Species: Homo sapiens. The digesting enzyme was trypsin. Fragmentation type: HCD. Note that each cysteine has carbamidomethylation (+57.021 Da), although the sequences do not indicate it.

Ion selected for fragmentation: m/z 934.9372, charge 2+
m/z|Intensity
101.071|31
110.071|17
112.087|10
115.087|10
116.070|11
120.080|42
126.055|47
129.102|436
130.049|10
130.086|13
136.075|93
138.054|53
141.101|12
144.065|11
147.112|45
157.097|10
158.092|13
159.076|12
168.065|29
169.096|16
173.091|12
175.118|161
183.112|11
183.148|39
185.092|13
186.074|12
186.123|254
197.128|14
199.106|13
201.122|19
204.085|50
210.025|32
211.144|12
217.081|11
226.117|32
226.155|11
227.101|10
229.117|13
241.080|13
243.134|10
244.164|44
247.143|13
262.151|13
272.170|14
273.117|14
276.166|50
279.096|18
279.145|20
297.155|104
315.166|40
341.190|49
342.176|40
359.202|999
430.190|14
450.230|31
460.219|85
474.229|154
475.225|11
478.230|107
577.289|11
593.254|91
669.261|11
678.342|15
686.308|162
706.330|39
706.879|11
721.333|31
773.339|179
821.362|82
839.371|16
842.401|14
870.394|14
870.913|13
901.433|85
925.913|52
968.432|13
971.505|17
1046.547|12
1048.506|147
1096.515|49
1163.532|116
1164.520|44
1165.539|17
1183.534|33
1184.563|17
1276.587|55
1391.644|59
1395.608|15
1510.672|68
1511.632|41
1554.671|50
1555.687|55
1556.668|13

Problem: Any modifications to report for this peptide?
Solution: Yes. Modification list: acetylation on the N-terminus.

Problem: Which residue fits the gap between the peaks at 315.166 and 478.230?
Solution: The separation is 163.064, consistent with tyrosine (Y) at residue mass 163.063.

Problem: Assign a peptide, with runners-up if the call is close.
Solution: [Acetyl]-SGKYDLDFKSPDDPSR, secure, 99%

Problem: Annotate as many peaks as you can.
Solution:
m/z 359.202: y3
m/z 186.123: internal GK
m/z 773.339: y7
m/z 686.308: y6
m/z 175.118: y1
m/z 474.229: y4
m/z 1048.506: y9
m/z 1163.532: y10
m/z 478.230: b4
m/z 297.155: b3-18
m/z 136.075: imm Y
m/z 593.254: b5
m/z 460.219: b4-18
m/z 901.433: y8
m/z 821.362: b7
m/z 1510.672: b13
m/z 1391.644: y12
m/z 341.190: y3-18
m/z 1096.515: b9
m/z 120.080: imm F
m/z 315.166: b3
m/z 342.176: y3-17
m/z 706.330: b6
m/z 450.230: a4
m/z 201.122: internal DL-28
m/z 279.096: internal YD
m/z 1165.539: b10-18
m/z 839.371: b15-17^2
m/z 678.342: a6
m/z 968.432: b8
m/z 262.151: y2
m/z 185.092: internal SP
m/z 158.092: y1-17
m/z 229.117: internal DL
m/z 159.076: a2
m/z 112.087: imm R-17
m/z 157.097: internal SP-28
m/z 130.049: b1